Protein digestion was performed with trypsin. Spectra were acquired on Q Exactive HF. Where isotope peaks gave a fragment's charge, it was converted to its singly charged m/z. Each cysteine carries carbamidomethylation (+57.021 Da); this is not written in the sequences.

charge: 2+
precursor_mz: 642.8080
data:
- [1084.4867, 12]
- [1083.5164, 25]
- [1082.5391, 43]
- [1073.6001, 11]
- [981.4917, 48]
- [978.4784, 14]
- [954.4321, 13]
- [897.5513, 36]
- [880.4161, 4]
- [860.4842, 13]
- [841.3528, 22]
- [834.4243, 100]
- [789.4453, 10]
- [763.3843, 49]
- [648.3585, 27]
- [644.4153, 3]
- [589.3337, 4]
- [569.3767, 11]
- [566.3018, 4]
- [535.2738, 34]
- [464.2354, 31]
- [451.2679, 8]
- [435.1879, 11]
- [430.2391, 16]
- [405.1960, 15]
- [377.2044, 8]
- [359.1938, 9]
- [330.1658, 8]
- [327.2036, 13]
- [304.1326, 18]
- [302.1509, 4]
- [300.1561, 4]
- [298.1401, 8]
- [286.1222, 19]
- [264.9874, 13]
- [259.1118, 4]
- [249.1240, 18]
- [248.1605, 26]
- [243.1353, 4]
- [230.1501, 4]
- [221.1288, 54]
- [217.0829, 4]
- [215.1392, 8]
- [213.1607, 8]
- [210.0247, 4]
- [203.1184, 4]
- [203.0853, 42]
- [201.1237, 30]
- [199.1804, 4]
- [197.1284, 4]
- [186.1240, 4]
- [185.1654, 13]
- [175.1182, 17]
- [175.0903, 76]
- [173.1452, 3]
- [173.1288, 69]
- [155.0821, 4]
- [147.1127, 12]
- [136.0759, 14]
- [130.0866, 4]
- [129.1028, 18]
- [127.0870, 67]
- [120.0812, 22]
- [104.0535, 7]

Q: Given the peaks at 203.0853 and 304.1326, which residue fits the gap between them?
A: The match is threonine (T): gap 101.0473, residue mass 101.0477.

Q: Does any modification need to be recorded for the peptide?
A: No, none.

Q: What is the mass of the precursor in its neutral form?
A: Result 1283.601 Da; calc: (m/z − 1.00728) × 2.

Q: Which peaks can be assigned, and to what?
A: 104.05 M immonium, 120.08 F immonium, 129.10 y1-H2O, 130.09 y1-NH3, 147.11 y1, 175.09 a2, 203.09 b2, 217.08 internal SE, 221.13 internal TF-CO, 230.15 y2-H2O, 248.16 y2, 249.12 internal TF, 286.12 b3-H2O, 300.16 internal ADI, 304.13 b3, 359.19 y3-H2O, 377.20 y3, 435.19 internal TFAD, 464.24 y4, 535.27 y5, 648.36 y6, 763.38 y7, 834.42 y8, 981.49 y9, 1082.54 y10

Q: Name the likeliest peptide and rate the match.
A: AMTFADIASETK
Confidence in the match: near certain, 99%